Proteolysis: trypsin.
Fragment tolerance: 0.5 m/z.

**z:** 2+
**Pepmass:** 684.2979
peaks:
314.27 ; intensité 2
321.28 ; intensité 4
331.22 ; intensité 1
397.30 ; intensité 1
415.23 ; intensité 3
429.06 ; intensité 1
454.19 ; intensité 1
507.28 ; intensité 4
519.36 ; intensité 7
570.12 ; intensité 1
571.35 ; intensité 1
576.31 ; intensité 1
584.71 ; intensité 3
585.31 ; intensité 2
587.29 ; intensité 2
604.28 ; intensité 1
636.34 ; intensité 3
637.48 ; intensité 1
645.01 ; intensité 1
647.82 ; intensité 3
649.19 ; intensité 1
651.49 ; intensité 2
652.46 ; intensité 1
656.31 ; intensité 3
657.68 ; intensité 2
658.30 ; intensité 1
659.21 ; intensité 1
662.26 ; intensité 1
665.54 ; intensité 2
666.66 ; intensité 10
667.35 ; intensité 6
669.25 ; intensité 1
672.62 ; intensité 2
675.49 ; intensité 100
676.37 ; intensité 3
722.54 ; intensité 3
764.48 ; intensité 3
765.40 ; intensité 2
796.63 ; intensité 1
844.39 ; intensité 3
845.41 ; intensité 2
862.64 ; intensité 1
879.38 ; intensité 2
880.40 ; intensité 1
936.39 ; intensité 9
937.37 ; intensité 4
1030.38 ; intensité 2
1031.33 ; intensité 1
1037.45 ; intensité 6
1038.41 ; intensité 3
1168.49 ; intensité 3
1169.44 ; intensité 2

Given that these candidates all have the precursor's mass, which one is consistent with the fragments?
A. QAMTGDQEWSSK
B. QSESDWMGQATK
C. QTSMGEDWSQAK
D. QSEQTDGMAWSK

It's A: QAMTGDQEWSSK. Matched b and y fragment ions: 12 for A, 2 for B, 1 for C and 2 for D.

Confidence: 99%
Marked peaks: 321.28 is y3 +SSK, 507.28 is y4 +W, 636.34 is y5 +E, 764.48 is y6 +Q, 879.38 is y7 +D, 936.39 is y8 +G, 1037.45 is y9 +T, 519.36 is y9^2, 1168.49 is y10 +M, 584.71 is y10^2, 415.23 is b4-17, 844.39 is b8-17, 675.49 is p-18^2, 637.48 is y5 isotope, 845.41 is b8-17 isotope, 880.40 is y7 isotope, 937.37 is y8 isotope, 1038.41 is y9 isotope, 1169.44 is y10 isotope